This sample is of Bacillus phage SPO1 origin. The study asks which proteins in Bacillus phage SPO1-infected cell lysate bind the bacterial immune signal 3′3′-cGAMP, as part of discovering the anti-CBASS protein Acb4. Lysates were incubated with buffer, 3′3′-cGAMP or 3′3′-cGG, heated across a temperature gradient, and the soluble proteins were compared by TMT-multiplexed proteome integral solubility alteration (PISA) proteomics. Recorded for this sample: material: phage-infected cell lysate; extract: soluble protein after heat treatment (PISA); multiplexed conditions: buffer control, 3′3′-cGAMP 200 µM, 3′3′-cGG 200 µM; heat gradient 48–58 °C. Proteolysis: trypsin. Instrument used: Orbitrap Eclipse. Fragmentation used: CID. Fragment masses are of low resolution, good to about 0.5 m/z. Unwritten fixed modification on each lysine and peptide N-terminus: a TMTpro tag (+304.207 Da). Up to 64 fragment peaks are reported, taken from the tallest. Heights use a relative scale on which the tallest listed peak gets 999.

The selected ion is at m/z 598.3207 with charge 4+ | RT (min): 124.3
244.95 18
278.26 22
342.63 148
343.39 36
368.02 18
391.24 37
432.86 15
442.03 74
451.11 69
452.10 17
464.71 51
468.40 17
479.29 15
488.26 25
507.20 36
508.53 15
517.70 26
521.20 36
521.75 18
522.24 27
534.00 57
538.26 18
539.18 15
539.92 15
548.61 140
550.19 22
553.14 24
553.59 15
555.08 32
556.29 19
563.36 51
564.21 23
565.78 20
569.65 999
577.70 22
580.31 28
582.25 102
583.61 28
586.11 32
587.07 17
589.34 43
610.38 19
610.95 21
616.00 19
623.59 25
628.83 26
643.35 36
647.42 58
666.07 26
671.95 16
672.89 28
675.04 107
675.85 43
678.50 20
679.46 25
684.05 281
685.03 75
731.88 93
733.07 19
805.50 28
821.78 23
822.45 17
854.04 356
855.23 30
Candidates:
1) HIEPFIEDAVAEM(ox)HK	99%
Modified residues: oxidation on M13
Share of listed intensity explained: 60%
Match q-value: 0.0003
Order not fixed by the main ion series: P4-F5, E7-D8, A9-H14
Peaks accounted for: 342.63: b3²⁺, 442.03: b1, 451.11: y1, 452.10: y1 13C, 553.14: y7²⁺, 555.08: b2, 569.65: y12³⁺, 643.35: b8²⁺, 675.04: y9²⁺, 684.05: b3, 685.03: b3 13C, 731.88: y10²⁺, 854.04: y12²⁺